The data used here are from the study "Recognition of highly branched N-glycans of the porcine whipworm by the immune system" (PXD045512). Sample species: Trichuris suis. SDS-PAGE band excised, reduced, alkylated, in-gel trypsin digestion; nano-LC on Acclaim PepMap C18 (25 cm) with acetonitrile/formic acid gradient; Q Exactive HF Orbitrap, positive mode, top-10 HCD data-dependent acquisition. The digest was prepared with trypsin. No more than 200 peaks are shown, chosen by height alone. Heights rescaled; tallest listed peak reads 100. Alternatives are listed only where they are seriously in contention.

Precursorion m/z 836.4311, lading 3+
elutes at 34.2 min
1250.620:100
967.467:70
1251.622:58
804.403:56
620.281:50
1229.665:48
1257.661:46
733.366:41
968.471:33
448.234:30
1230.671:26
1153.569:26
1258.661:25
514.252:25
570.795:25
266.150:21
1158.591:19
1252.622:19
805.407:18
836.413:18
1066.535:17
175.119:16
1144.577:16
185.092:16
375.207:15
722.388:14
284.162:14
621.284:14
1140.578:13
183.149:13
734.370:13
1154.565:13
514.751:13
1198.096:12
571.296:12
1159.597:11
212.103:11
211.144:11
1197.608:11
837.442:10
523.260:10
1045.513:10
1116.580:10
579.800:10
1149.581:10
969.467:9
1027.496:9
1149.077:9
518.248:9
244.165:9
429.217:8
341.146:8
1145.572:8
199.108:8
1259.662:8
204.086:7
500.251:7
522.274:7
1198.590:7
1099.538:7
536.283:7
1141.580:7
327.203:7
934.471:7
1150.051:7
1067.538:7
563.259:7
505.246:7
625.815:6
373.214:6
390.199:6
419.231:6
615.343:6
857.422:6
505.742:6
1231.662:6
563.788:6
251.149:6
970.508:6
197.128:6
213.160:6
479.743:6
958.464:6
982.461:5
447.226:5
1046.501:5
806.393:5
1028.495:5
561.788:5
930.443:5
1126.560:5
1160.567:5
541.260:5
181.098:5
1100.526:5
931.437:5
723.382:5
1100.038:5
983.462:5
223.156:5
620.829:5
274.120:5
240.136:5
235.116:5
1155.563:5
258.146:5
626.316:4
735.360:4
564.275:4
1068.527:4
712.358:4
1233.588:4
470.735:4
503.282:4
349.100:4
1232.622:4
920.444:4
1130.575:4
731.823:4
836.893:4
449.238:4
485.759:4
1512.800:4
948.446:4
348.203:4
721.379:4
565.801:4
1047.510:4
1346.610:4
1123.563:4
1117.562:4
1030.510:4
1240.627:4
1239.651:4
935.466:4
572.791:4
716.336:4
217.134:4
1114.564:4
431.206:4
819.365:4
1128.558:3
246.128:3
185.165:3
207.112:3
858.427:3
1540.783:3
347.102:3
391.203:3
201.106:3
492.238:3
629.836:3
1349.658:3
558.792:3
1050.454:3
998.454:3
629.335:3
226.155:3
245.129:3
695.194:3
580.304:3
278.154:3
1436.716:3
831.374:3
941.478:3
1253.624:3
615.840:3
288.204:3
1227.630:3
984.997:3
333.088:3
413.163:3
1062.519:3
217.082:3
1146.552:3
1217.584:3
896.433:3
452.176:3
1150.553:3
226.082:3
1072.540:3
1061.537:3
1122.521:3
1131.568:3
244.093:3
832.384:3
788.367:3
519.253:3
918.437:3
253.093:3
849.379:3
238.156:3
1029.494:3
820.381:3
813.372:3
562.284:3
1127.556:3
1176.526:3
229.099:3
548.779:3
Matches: {"IPVNDRFQTSVPSVYAIGDC[Carbamidomethyl]IR": 0.99}
Modified residues: carbamidomethylation on C20 | Calculated monoisotopic mass: 2506.2638 Da | Mass error: +3.0 ppm | Explained intensity: 60% | Backbone bonds with an ion: 18 of 21 | Residues whose order the peaks leave open: N4-D5, R6-Q8
Ions assigned: 175.119 = y1; 288.204 = y2; 448.234 = y3; 563.259 = y4; 620.281 = y5; 733.366 = y6; 804.403 = y7; 967.467 = y8; 1066.535 = y9; 1153.569 = y10; 1250.620 = y11; 625.815 = y11^2; 1436.716 = y13; 984.997 = y17^2; 1099.538 = y19^2; 1149.077 = y20^2; 1197.608 = y21^2; 211.144 = b2; 970.508 = b8; 485.759 = b8^2; 536.283 = b9^2; 1158.591 = b10; 579.800 = b10^2; 1257.661 = b11; 629.335 = b11^2; 721.379 = b13^2; 431.206 = y3-NH3; 716.336 = y6-NH3; 1233.588 = y11-NH3; 1140.578 = b10-H2O; 570.795 = b10-H2O^2; 1239.651 = b11-H2O; 1240.627 = b11-NH3; 183.149 = a2; 1229.665 = a11; 185.092 = internal PS; 197.128 = internal PV; 246.128 = internal C[Carbamidomethyl]I-CO; 266.150 = internal SVP-H2O; 274.120 = internal C[Carbamidomethyl]I; 284.162 = internal SVP; 333.088 = internal GDC[Carbamidomethyl]; 447.226 = internal PSVY; 449.238 = y3 M+1; 571.296 = b10-H2O^2 M+1; 580.304 = b10^2 M+1; 621.284 = y5 M+1; 626.316 = y11^2 M+1; 629.836 = b11^2 M+1; 734.370 = y6 M+1; 805.407 = y7 M+1; 968.471 = y8 M+1; 969.467 = y8 M+2; 1067.538 = y9 M+1; 1100.038 = y19^2 M+1; 1141.580 = b10-H2O M+1; 1149.581 = y20^2 M+1; 1154.565 = y10 M+1; 1155.563 = y10 M+2; 1159.597 = b10 M+1; 1230.671 = a11 M+1; 1251.622 = y11 M+1; 1252.622 = y11 M+2; 1253.624 = y11 M+3; 1258.661 = b11 M+1; 1259.662 = b11 M+2